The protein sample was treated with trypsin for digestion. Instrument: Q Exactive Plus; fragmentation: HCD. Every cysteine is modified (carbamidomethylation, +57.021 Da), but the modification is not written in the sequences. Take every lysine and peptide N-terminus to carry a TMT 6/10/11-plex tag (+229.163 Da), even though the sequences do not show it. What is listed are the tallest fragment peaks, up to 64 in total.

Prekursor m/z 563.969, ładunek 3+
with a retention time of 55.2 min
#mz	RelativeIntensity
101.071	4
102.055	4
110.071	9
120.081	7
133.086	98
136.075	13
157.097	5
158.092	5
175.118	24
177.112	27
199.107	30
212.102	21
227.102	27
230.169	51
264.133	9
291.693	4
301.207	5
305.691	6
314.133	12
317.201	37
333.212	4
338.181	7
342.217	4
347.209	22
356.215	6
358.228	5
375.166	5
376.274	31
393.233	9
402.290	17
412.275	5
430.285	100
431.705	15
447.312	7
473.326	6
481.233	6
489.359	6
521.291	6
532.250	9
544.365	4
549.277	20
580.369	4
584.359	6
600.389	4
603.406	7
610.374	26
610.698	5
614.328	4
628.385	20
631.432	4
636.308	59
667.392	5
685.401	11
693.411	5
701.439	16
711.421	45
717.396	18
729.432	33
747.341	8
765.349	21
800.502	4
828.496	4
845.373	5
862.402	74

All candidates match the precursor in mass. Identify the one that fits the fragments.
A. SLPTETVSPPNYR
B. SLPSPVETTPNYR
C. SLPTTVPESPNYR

Chosen: C (SLPTTVPESPNYR).

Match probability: 0.99
Fragment annotation: Imm-E (102.055), Imm-Y (136.075), y1-NH3 (158.092), y1 (175.118), internal-PT (199.107), internal-PN (212.102), internal-PE (227.102), tag ion (230.169), internal-PES (314.133), b1 (317.201), y2 (338.181), internal-PNY (375.166), a2 (402.290), b2-H2O (412.275), b2 (430.285), y7++ (431.705), y4-NH3 (532.250), y4 (549.277), a4 (600.389), b4-H2O (610.374), b4 (628.385), y5 (636.308), a5 (701.439), b5-H2O (711.421), b5 (729.432), y6-H2O (747.341), y6 (765.349), a6 (800.502), b6 (828.496), y7-NH3 (845.373), y7 (862.402)